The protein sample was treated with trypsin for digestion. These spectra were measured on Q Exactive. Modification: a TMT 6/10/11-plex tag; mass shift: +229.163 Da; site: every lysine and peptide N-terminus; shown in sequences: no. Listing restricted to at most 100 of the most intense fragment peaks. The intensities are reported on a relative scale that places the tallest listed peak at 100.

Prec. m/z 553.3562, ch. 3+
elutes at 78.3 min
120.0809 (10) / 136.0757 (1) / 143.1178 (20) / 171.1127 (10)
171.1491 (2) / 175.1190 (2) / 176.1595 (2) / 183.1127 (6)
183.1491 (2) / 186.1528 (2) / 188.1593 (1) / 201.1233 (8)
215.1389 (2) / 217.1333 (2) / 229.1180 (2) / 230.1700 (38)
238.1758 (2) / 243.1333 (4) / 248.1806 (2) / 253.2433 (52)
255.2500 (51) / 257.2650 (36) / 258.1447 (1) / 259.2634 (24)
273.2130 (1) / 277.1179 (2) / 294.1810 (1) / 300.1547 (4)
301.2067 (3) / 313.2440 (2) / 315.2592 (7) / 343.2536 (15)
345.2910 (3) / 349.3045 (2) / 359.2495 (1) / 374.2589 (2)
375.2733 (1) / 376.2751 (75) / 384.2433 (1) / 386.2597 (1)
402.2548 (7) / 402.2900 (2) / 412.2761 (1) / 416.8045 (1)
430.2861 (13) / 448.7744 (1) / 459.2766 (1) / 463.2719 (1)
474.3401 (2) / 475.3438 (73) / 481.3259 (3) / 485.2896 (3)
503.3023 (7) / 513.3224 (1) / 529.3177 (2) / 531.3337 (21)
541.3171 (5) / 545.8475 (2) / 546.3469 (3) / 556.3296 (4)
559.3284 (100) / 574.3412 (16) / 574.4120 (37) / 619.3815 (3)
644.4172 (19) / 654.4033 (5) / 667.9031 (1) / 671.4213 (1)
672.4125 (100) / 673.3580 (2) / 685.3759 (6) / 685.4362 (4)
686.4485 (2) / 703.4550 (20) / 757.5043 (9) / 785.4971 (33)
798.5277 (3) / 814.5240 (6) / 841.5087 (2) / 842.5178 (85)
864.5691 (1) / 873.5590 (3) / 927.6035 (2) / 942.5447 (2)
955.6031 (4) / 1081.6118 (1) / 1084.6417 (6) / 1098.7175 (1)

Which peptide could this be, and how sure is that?
#1 LSELIGIEVVK | 0.99

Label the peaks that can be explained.
143.1178 int(IG-28)
171.1127 int(IG)
201.1233 int(EV-28)
215.1389 int(EL-28)
229.1180 int(EV)
230.1700 tag ion
238.1758 y2^2+
243.1333 int(EL)
300.1547 int(GIE)
315.2592 a1
343.2536 b1
359.2495 y1-17
376.2751 y1
402.2900 a2
412.2761 b2-18
430.2861 b2
475.3438 y2
531.3337 a3
541.3171 b3-18
559.3284 b3
574.4120 y3
644.4172 a4
654.4033 b4-18
672.4125 b4
703.4550 y4
757.5043 a5
785.4971 b5
798.5277 y5-18
814.5240 a6
842.5178 b6
873.5590 y6
927.6035 a7
955.6031 b7
1084.6417 b8

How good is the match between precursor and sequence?
By calculation the m/z is 553.3550, which means an error of +2.2 ppm.

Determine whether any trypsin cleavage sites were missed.
None present.